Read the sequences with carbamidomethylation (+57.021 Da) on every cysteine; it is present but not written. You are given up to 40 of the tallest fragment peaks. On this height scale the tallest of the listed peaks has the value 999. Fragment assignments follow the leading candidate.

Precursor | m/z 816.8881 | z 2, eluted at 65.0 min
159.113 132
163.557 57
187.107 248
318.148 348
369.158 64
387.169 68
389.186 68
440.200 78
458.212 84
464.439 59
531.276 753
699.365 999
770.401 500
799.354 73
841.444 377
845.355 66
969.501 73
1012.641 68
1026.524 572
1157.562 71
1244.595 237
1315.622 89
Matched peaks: a2 = 159.11; b2 = 187.11; b3 = 318.15; b4 = 389.19; b5-H2O = 458.21; y5 = 531.28; y7 = 699.37; y8 = 770.40; y9 = 841.44; b9-H2O = 845.36; y10 = 969.50; y11 = 1026.52; y12 = 1157.56; y13 = 1244.60; y14 = 1315.62
Call: SVMASMGQAAPAPSEAK
Confidence: almost certain, 99%
Modified residues: none
Chemical formula: C67H113N19O24S2
Calculated monoisotopic mass: 1631.7647 Da
Explained intensity: 91%
Protein: Ethanolamine ammonia-lyase small subunit (eutC, P19636)
Protein positions: 12-28
Observed mass: 1631.762 Da

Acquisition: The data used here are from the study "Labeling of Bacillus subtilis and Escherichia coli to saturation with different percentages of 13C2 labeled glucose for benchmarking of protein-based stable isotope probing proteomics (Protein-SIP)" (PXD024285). Species in the dataset: Escherichia coli and Bacillus subtilis subsp. subtilis 6051-HGW. Cleavage enzyme: trypsin. Fragmentation by HCD; spectra measured on Q Exactive Plus.